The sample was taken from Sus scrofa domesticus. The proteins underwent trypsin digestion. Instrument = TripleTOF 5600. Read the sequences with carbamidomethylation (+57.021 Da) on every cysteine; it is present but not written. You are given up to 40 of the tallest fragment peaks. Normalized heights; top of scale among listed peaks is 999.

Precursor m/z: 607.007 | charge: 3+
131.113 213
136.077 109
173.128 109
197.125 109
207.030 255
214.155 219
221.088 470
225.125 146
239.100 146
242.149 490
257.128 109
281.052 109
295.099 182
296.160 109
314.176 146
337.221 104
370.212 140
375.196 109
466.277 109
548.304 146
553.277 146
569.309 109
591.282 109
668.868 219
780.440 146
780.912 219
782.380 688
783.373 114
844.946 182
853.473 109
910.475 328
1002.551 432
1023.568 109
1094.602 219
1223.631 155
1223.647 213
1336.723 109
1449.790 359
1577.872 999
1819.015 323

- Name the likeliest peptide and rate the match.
  LQQLIEALKGTAFSSGR
Match confidence: 99%

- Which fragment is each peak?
  214.155 (a2); 225.125 (b2-NH3); 242.149 (b2); 370.212 (b3); 553.277 (y5); 668.868 (y13++); 780.440 (y15-H2O++); 780.912 (y15-NH3++); 782.380 (y8); 844.946 (y16-NH3++); 853.473 (y16++); 910.475 (y9); 1023.568 (y10); 1094.602 (y11); 1223.631 (y12); 1336.723 (y13); 1449.790 (y14); 1577.872 (y15); 1819.015 (parent)

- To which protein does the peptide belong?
  Acrosin (ACR, P08001), residues 383 to 399; number of other genes with the same peptide: 7.

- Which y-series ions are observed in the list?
  y5, y8, y9, y10, y11, y12, y13, y14, y15 and y16.

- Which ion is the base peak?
  m/z: 1577.872 | Ion: y15 | Description: the last 15 residues (QLIEALKGTAFSSGR), charge 1+

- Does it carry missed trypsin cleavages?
  missed=1; after K9.